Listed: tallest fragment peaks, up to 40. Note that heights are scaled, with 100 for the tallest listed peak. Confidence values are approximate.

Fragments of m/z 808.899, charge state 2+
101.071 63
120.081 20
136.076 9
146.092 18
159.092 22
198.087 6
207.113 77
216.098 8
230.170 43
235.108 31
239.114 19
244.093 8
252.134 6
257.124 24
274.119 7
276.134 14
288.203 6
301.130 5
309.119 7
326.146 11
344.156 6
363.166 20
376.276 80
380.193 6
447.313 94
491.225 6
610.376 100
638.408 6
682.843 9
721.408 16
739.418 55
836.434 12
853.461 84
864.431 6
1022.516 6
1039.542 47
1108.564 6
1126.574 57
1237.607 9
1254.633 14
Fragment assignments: 376.276 [y1 +K[TMT6plex]], 447.313 [y2 +A], 610.376 [y3 +Y], 739.418 [y4 +E], 853.461 [y5 +N], 1039.542 [y6 +W], 1126.574 [y7 +S], 1254.633 [y8 +Q], 235.108 [b2 +SF], 363.166 [b3 +Q], 491.225 [b4 +Q], 721.408 [y4-H2O], 836.434 [y5-NH3], 1022.516 [y6-NH3], 1108.564 [y7-H2O], 1237.607 [y8-NH3], 682.843 [y9-H2O^2], 207.113 [a2], 198.087 [internal-QS-H2O], 216.098 [internal-QS], 244.093 [internal-NE], 257.124 [internal-QQ], 274.119 [internal-SW], 276.134 [internal-FQ], 301.130 [internal-WN], 326.146 [internal-QQS-H2O], 344.156 [internal-QQS], 101.071 [Imm-Q], 120.081 [Imm-F], 136.076 [Imm-Y], 159.092 [Imm-W], 230.170 [cleaved tag]
Suggested sequence: SFQQSWNEYAK[TMT6plex] [confident]
Mods: a TMT 6/10/11-plex tag on K11; Matched intensity: 93%; Bond coverage: 9 of 10; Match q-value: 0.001

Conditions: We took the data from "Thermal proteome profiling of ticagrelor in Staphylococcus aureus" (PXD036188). The origin of the sample is Staphylococcus aureus. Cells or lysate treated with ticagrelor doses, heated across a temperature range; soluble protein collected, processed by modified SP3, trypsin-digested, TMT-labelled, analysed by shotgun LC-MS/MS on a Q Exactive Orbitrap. Recorded for this sample: tmt mix: ticagrelor doses and temperatures (2D thermal proteome profiling). Peptides were generated by digestion with trypsin. The peptides were measured on Q Exactive.